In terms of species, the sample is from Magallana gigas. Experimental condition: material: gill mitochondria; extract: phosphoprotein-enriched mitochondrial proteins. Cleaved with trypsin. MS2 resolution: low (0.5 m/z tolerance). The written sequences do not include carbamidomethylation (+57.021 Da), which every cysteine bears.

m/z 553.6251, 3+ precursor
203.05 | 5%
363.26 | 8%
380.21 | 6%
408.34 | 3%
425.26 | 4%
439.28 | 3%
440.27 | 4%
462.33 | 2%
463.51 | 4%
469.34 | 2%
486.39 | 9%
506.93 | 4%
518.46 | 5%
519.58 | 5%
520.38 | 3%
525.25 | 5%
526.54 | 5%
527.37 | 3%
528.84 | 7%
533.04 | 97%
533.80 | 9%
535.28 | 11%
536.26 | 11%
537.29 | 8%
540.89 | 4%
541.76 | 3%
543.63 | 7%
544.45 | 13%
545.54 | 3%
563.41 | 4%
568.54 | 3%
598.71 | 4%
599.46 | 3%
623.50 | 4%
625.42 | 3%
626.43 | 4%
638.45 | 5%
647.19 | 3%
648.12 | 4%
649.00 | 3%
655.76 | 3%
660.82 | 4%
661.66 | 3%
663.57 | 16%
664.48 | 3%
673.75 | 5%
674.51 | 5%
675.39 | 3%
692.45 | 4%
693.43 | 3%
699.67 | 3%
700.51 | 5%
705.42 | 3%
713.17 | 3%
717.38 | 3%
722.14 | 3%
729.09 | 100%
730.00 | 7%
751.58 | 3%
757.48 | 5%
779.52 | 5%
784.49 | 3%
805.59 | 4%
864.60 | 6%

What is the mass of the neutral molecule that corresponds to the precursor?
1657.853 Da, the result of (m/z minus 1.00728) times 3.

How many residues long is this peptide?
Its length is 15 residues.

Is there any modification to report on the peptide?
No reportable modification.

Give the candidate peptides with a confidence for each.
TTMEAIHGLMSQVIK
How sure: confident
Next best: n/a

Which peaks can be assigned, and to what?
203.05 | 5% [b2]
363.26 | 8% [?]
380.21 | 6% [?]
408.34 | 3% [?]
425.26 | 4% [?]
439.28 | 3% [?]
440.27 | 4% [?]
462.33 | 2% [?]
463.51 | 4% [?]
469.34 | 2% [?]
486.39 | 9% [y13(3+)]
506.93 | 4% [?]
518.46 | 5% [?]
519.58 | 5% [?]
520.38 | 3% [?]
525.25 | 5% [?]
526.54 | 5% [?]
527.37 | 3% [?]
528.84 | 7% [?]
533.04 | 97% [?]
533.80 | 9% [?]
535.28 | 11% [?]
536.26 | 11% [?]
537.29 | 8% [?]
540.89 | 4% [?]
541.76 | 3% [?]
543.63 | 7% [?]
544.45 | 13% [?]
545.54 | 3% [?]
563.41 | 4% [?]
568.54 | 3% [?]
598.71 | 4% [?]
599.46 | 3% [?]
623.50 | 4% [?]
625.42 | 3% [?]
626.43 | 4% [?]
638.45 | 5% [?]
647.19 | 3% [?]
648.12 | 4% [?]
649.00 | 3% [?]
655.76 | 3% [?]
660.82 | 4% [?]
661.66 | 3% [?]
663.57 | 16% [y12(2+)]
664.48 | 3% [?]
673.75 | 5% [?]
674.51 | 5% [?]
675.39 | 3% [?]
692.45 | 4% [?]
693.43 | 3% [?]
699.67 | 3% [?]
700.51 | 5% [?]
705.42 | 3% [y6]
713.17 | 3% [?]
717.38 | 3% [?]
722.14 | 3% [?]
729.09 | 100% [y13(2+)]
730.00 | 7% [?]
751.58 | 3% [?]
757.48 | 5% [?]
779.52 | 5% [?]
784.49 | 3% [b7]
805.59 | 4% [?]
864.60 | 6% [?]

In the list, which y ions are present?
y6, y12 and y13.

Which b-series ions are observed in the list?
b2 and b7.

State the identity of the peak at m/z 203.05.
The annotation at m/z 203.05 is b2, which stands for the first 2 residues (TT), charge 1+.